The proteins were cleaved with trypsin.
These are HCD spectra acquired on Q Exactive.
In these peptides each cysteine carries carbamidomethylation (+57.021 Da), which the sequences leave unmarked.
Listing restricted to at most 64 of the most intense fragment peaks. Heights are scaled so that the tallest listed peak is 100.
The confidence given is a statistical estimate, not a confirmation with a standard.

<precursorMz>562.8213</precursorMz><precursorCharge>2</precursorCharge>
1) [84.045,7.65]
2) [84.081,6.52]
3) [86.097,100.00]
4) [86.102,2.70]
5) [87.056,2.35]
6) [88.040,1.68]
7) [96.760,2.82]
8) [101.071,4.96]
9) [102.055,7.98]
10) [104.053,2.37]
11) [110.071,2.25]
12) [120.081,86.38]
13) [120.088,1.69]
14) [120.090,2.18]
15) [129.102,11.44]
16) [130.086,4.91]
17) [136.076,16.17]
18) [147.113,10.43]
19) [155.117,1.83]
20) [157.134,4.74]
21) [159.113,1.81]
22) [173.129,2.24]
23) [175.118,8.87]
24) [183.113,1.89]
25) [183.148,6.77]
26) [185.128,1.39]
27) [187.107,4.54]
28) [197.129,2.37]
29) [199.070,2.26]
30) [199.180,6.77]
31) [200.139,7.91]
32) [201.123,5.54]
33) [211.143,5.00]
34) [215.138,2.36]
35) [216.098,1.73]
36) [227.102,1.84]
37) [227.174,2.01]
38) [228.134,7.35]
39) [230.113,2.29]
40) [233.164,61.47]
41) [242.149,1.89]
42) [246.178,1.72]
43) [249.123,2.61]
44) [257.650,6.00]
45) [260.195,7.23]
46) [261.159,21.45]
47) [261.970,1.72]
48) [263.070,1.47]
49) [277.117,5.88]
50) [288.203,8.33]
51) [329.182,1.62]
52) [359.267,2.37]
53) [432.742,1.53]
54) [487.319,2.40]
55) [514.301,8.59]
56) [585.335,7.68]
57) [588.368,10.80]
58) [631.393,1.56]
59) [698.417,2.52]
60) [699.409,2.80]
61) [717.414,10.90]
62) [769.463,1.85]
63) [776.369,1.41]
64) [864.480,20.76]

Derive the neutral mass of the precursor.
1123.628 Da, found by subtracting 1.00728 from the m/z and multiplying the difference by 2.

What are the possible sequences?
1. FLFETGAVLK | very high

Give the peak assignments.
{"84.045": "imm. E-H2O", "84.081": "imm. K-NH3", "86.097": "imm. L/I", "102.055": "imm. E", "120.081": "imm. F", "129.102": "y_1-H2O", "130.086": "y_1-NH3", "147.113": "y_1", "228.134": "internal GAV", "230.113": "internal TGA", "233.164": "a_2", "249.123": "internal FE-CO", "260.195": "y_2", "261.159": "b_2", "277.117": "internal FE", "329.182": "internal TGAV", "359.267": "y_3", "432.742": "y_8++", "487.319": "y_5", "588.368": "y_6", "699.409": "y_7-H2O", "717.414": "y_7", "864.480": "y_8"}

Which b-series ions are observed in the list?
b2.